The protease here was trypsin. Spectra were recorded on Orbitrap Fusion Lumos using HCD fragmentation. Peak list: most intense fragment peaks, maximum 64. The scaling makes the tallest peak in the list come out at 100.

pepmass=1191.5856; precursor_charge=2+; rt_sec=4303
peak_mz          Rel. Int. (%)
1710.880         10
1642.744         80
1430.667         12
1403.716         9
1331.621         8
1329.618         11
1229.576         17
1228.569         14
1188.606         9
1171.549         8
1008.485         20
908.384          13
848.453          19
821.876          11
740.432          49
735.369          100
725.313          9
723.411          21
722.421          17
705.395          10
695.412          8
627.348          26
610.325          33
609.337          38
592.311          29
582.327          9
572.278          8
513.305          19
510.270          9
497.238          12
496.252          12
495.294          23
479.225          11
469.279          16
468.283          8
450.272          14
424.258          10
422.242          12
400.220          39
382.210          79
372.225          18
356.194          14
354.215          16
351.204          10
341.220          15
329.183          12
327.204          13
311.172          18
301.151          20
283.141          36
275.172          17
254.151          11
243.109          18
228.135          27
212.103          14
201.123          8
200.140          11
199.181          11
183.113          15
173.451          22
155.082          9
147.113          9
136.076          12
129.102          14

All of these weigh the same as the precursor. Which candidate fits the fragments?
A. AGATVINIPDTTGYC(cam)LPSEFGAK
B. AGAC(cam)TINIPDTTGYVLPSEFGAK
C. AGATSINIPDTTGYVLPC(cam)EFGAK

(A)

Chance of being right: 0.99
Annotation: 129.102: y(1)-H2O, 136.076: Y immonium, 147.113: y(1), 200.140: y(2)-H2O, 201.123: y(2)-NH3, 228.135: IN internal, 275.172: y(3), 283.141: b(4)-H2O, 301.151: b(4), 327.204: VIN internal, 329.183: GATV internal, 341.220: INI internal, 372.225: a(5), 382.210: b(5)-H2O, 400.220: b(5), 422.242: y(4), 495.294: b(6)-H2O, 513.305: b(6), 609.337: b(7)-H2O, 610.325: b(7)-NH3, 627.348: b(7), 722.421: b(8)-H2O, 723.411: b(8)-NH3, 735.369: y(7), 740.432: b(8), 821.876: y(15)++, 848.453: y(8), 1008.485: y(9), 1171.549: y(10), 1228.569: y(11), 1229.576: y(11) 13C, 1329.618: y(12), 1430.667: y(13), 1642.744: y(15)